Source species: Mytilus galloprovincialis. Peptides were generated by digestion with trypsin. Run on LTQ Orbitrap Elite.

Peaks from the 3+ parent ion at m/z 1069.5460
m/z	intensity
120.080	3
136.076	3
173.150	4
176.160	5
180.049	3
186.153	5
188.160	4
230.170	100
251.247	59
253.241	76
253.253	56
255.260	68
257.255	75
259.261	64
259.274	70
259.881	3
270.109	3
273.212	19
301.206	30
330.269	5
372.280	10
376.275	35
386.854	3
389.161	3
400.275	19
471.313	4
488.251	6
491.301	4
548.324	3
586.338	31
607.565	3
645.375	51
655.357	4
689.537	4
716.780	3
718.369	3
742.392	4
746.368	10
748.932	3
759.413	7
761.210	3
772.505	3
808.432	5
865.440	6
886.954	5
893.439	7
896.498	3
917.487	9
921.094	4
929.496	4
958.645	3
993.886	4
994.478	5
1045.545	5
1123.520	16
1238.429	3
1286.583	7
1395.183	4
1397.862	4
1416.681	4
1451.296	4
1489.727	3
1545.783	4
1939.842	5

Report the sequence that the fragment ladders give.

Precursor (3+) at m/z 1069.5460: neutral mass 3205.616 Da.

y ions read from the C-terminal end; the starting point is water plus a proton (19.018):
y1 376.275: +357.257 = K(+229.16)
y2 491.301: +115.026 = D
y3 548.324: +57.023 = G
y4 645.375: +97.051 = P
y5 759.413: +114.038 = N
y7 917.487: +158.074 = a gap (could be A + S, or G + T, in either order)
y(n) 1045.545: +128.058 = a gap (could be Q, or A + G, in either order)
Whole peptide (MH+) minus the last y ion: 2161.08 = a stretch that the mass alone does not identify

The b ladder begins at 1.007 (a proton) and is read from the N-terminus:
b1 301.206: +300.199 = A with the terminal +229.16
b2 400.275: +99.069 = V
b3 471.313: +71.038 = A
b4 586.338: +115.025 = D
b5 746.368: +160.030 = C(+57.02)
b6 893.439: +147.071 = F
b7 994.478: +101.039 = T
b8 1123.520: +129.042 = E
b9 1286.583: +163.063 = Y

Between the cleavages of b 1286.583 and y 1045.545, by the precursor mass: 875.50 = a stretch that the mass alone does not identify

Together the steps give [+229.1629]-AVADC[+57.0215]FTEY(875.50 Da)(128.058 Da)(158.074 Da)NPGDK[+229.1629], with each open stretch written as its mass.

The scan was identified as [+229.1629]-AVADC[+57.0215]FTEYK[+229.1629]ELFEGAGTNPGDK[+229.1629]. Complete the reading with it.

K[+229.1629]ELFE weighs 875.496, for the gap of 875.50.
GA weighs 128.059, for the gap of 128.058.
GT weighs 158.069, for the gap of 158.074.
Total: 3205.621 Da calculated, 3205.616 Da from the precursor.

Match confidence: very strong
Ion assignments: 120.080 [imm. F], 136.076 [imm. Y], 230.170 [cleaved tag], 270.109 [int. PGD], 273.212 [a1], 301.206 [b1], 372.280 [a2], 376.275 [y1], 400.275 [b2], 471.313 [b3], 491.301 [y2], 548.324 [y3], 586.338 [b4], 645.375 [y4], 718.369 [a5], 742.392 [y5-17], 746.368 [b5], 759.413 [y5], 865.440 [a6], 886.954 [b11(2+)], 893.439 [b6], 917.487 [y7], 994.478 [b7], 1045.545 [y9], 1123.520 [b8], 1286.583 [b9], 1395.183 [y21-18(2+)], 1545.783 [y13-18]